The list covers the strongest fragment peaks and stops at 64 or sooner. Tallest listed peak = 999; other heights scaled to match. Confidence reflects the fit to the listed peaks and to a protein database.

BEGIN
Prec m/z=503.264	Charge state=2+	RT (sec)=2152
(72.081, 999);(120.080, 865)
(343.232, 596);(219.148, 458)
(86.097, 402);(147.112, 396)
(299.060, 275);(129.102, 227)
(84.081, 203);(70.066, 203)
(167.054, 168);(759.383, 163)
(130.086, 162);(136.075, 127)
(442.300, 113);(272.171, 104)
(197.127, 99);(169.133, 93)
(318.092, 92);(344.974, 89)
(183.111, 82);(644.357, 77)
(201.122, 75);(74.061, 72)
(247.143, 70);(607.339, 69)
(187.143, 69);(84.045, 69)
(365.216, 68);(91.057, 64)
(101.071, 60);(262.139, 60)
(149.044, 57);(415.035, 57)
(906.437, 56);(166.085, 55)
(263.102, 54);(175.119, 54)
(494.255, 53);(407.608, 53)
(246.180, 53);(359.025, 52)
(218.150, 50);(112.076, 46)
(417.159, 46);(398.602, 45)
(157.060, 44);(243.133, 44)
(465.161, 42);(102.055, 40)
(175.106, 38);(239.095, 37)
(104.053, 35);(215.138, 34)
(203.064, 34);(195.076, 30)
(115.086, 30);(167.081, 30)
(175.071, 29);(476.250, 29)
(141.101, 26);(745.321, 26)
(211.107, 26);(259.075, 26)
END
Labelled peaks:
ion	m/z
y1 +K	147.11
y2 +V	246.18
y3 +P	343.23
y4 +V	442.30
y6 +SD	644.36
y7 +D	759.38
b2 +VF	247.14
y1-H2O	129.10
y1-NH3	130.09
a2	219.15
p-H2O++	494.26
int. VP-CO	169.13
int. DS-CO	175.07
int. VP	197.13
int. DS	203.06
int. FD	263.10
int. DSD	318.09
int. DSDV	417.16
int. FDSD	465.16
imm. P	70.07
imm. V	72.08
imm. K-NH3	84.08
imm. F	120.08
Likeliest peptide: VFDSDVPVK - 99%
Chemical formula: C46H72N10O15
Explained intensity: 64%
Bonds covered: 6 of 8
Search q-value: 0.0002
Precursor neutral mass: 1004.513 Da
Residues the ladder does not order: V1-F2, S4-D5

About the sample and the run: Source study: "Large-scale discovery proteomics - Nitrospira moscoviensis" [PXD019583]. Origin (species): Nitrospira moscoviensis. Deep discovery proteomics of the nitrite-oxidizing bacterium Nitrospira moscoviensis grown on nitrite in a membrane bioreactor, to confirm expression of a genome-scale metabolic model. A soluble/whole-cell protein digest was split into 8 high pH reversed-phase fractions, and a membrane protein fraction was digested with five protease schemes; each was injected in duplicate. Sample details: run type: fraction series; strain: M-1; genome: NZ_CP011801.1; material: cells; medium: NOB mineral salts medium with nitrite; setting: membrane bioreactor, steady state; extract: soluble protein fraction, high pH reversed-phase fractionated; fraction: high pH fraction 2. Protein cleavage by trypsin. The measurements were made on Q Exactive.